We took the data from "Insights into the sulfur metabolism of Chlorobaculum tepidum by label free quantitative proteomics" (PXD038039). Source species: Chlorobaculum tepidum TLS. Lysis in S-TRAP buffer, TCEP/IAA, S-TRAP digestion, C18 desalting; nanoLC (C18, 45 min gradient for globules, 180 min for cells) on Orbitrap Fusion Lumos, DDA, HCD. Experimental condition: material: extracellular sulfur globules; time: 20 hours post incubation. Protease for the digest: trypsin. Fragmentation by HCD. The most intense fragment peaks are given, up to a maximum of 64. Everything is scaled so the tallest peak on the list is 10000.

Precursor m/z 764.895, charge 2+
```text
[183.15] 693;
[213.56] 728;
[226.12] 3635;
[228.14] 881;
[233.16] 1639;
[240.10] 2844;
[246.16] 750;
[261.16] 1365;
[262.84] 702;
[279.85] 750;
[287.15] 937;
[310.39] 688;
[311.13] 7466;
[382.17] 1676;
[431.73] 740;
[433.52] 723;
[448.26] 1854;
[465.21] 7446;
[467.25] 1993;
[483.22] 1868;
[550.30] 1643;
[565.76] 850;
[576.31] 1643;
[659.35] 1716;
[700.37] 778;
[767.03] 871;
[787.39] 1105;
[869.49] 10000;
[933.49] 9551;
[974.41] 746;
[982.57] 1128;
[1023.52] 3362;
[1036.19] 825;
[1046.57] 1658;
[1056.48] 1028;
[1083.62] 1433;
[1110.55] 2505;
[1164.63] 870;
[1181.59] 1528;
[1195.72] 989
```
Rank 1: (pyro)-QQAATLPIM(ox)GAGPFK
Confidence: 99%
Also possible: none
Modifications: cyclisation to pyroglutamate on the N-terminus and oxidation on M9
Calculated monoisotopic mass: 1527.7756 Da
Backbone bonds with an ion: 7 of 14
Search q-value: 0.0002
Protein match: Peptide ABC transporter, periplasmic peptide-binding protein, putative (CT1420, Q8KCJ8)
Position in protein: 214-228
Observed mass: 1527.775 Da
Residues whose order the peaks leave open: Q1-Q2, P7-M9, G10-A11, G12-K15
Peaks accounted for:
- y9-CH4SO, 869.49
- y9, 933.49
- b3, 311.13
- b5-H2O, 465.21
- AGP internal, 226.12
- b2, 240.10
- y9^2, 467.25
- b5, 483.22
- y4, 448.26
- y7-CH4SO, 659.35
- b4, 382.17
- y10, 1046.57
- y6, 576.31
- y11-CH4SO, 1083.62
- y10-CH4SO, 982.57
- y14-H2O^2, 700.37